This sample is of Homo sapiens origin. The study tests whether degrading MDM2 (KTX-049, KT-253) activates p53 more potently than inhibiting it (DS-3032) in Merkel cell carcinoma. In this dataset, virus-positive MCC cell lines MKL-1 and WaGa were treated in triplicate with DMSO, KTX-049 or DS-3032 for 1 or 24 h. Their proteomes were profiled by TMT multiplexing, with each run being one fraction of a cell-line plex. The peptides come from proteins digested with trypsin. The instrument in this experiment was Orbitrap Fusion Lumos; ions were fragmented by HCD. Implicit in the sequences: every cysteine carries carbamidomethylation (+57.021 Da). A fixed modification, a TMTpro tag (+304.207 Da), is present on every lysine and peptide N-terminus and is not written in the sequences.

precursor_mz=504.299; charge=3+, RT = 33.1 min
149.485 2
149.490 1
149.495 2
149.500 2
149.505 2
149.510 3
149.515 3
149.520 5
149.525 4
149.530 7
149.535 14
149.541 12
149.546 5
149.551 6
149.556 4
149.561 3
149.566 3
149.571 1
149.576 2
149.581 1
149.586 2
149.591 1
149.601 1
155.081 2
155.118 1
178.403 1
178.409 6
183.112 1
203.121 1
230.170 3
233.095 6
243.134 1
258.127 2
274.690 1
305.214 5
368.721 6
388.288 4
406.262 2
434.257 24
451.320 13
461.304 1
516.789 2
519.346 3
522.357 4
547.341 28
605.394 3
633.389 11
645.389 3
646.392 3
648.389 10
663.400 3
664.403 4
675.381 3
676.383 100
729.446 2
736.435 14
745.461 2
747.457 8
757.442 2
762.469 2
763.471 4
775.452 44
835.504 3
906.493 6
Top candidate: ELEVMT(-h2o)AK
Estimated confidence: fairly confident
PTMs: dehydration on T6; Cleavages seen: 7 of 7; From protein: Nuclear mitotic apparatus protein 1 (NUMA1, Q14980); Location: 1504-1511; Neutral mass: 1509.875 Da; Order taken from the database: none
Annotation: 451.320 (y1), 522.357 (y2), 605.394 (y3), 736.435 (y4), 368.721 (y4(2+)), 835.504 (y5), 434.257 (b1), 547.341 (b2), 676.383 (b3), 775.452 (b4), 906.493 (b5), 757.442 (b4-18), 406.262 (a1), 519.346 (a2), 648.389 (a3), 747.457 (a4), 155.081 (T(-h2o)A internal), 243.134 (LE internal), 305.214 (intact tag)